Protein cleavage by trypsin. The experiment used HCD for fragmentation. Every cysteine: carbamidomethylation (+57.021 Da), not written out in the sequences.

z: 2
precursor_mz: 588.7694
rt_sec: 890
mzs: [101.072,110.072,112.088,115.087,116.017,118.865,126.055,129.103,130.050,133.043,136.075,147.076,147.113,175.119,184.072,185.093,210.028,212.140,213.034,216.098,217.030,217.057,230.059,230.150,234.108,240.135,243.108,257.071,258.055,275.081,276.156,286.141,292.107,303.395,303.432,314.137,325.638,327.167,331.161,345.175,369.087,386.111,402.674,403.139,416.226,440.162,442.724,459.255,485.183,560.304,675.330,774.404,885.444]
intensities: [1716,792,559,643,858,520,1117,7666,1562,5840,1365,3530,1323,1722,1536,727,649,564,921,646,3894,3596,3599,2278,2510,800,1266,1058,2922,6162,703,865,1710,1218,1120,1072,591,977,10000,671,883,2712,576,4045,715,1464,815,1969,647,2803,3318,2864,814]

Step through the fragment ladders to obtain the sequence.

Since the precursor at m/z 588.7694 has charge 2+, its neutral mass is 1175.524 Da.

y series, C-terminal residue first, counted from water plus a proton (19.018):
y1 147.076: +128.058 = Q
y2 234.108: +87.032 = S
y3 331.161: +97.053 = P
y4 459.255: +128.094 = K
y5 560.304: +101.049 = T
y6 675.330: +115.026 = D
y7 774.404: +99.074 = V
From the last y ion to the whole peptide (MH+): 402.13 = a stretch that the mass alone does not identify

Reading the b ions from the N-terminus, with a proton (1.007) as the start:
b2 275.081: +274.074 = possibly C(+57.02) + N
b3 403.139: +128.058 = Q

That gives <274.074>QVDTKPSQ; these steps do not settle the rest.

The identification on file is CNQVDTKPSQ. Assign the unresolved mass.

C[Carbamidomethyl]N weighs 274.074, for the gap of 274.074.
Peptide mass: 1175.524 Da (calculated).

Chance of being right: 0.99
Identified fragments: 101.072 is Imm-Q, 130.050 is y1-NH3, 133.043 is a1, 147.076 is y1, 185.093 is int PS, 212.140 is int TK-H2O, 216.098 is y2-H2O, 230.150 is int TK, 234.108 is y2, 243.108 is int NQ, 257.071 is b2-H2O, 258.055 is b2-NH3, 275.081 is b2, 314.137 is y3-NH3, 327.167 is int DTK-H2O, 331.161 is y3, 345.175 is int DTK, 386.111 is b3-NH3, 403.139 is b3, 442.724 is y8-H2O++, 459.255 is y4, 485.183 is b4-NH3, 560.304 is y5, 675.330 is y6, 774.404 is y7